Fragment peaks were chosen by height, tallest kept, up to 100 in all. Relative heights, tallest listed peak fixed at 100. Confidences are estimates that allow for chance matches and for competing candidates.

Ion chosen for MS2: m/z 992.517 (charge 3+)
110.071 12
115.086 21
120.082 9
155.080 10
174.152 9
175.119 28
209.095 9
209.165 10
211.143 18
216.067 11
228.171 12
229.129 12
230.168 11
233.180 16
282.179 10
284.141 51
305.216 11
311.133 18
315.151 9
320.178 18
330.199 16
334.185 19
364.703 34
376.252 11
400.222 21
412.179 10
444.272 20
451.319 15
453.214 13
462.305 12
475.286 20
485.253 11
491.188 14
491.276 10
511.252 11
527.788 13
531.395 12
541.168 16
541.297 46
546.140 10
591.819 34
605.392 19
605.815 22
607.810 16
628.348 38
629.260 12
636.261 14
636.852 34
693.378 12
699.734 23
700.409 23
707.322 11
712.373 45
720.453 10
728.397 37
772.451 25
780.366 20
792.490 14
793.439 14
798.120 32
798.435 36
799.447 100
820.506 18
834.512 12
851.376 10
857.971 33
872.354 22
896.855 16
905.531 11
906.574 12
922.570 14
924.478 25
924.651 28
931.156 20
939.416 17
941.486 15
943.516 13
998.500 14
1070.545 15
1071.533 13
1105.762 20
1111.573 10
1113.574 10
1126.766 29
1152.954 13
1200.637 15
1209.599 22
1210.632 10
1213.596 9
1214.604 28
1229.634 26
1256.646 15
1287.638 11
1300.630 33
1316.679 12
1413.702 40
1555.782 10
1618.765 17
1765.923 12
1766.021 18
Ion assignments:
y1+ +R 175.119
y12+ 1229.634
y13+ +S 1316.679
y14+ +P 1413.702
y16+ +AA 1555.782
y18+ +PL 1765.923
y26++ 1300.630
b1+ +(tmtpro)-A 376.252
b5+ 728.397
b5++ 364.703
b6+ +A 799.447
b6++ 400.222
b9+ +PWQ 1210.632
b9++ 605.815
b4-H2O++ 320.178
a5+ 700.409
internal-PLA 282.179
H immonium 110.071
tag ion 305.216
Match: (tmtpro)-AHSGAAPWQPLAAPSGASAQAAEQLQR
Probability correct: 0.90
Mods: a TMTpro tag on the N-terminus; Chemical formula: C123[13C]7H204N38[15N]2O40; Calculated mass: 2974.5334 Da; Intensity explained: 25%; Backbone bonds with an ion: 9 of 26; Source protein: Interleukin-1 receptor-associated kinase 1 (IRAK1, P51617); Residues: 554-580; Observed mass: 2974.529 Da

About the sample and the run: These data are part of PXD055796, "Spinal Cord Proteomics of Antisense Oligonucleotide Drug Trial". The sample comes from Homo sapiens. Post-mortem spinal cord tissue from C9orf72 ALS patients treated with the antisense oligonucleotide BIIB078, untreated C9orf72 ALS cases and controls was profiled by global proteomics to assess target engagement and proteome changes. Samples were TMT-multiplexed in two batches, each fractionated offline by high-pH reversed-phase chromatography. Experimental condition: run type: fraction series; material: spinal cord tissue; extract: high-pH reversed-phase peptide fraction; fraction: 87. The sample was digested using trypsin. Mass spectrometer: Orbitrap Astral. Fragmentation method: HCD.